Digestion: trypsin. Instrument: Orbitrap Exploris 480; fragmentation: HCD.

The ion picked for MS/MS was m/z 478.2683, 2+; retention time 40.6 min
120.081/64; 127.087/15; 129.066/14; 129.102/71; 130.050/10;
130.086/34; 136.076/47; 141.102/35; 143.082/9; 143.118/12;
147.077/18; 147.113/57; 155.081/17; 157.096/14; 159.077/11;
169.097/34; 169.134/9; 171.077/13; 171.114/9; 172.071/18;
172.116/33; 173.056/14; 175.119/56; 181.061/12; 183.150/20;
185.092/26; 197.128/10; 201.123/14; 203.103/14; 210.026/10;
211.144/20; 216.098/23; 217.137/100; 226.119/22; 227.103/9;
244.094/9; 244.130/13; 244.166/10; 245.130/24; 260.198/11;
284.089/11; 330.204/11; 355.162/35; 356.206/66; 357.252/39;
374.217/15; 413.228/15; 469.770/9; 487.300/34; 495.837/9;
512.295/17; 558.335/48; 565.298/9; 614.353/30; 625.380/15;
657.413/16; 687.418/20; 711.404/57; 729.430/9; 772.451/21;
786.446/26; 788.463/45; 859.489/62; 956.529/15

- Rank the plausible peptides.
  MLPGAEPLK, high, 98%

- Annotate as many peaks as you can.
  129.102,y1-H2O
130.086,y1-NH3
147.113,y1
217.137,a2
226.119,int. PGA
245.130,b2
260.198,y2
355.162,int. PGAE
356.206,y7^2
357.252,y3
565.298,int. PGAEPL
614.353,y6
711.404,y7

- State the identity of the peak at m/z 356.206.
  The m/z 356.206 peak is y7^2, meaning the last 7 residues (PGAEPLK), charge 2+.

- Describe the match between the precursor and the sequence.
  Referenced to the computed m/z of 478.2677, the error is +1.3 ppm.

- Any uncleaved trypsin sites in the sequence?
  Missed cleavages: none.

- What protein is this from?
  Beta subunit of fatty acid synthetase (FAS1_2, A0ABP0B1J6, Sporothrix eucalyptigena), residues 1383 to 1391 (other genes whose proteins hold it: 2).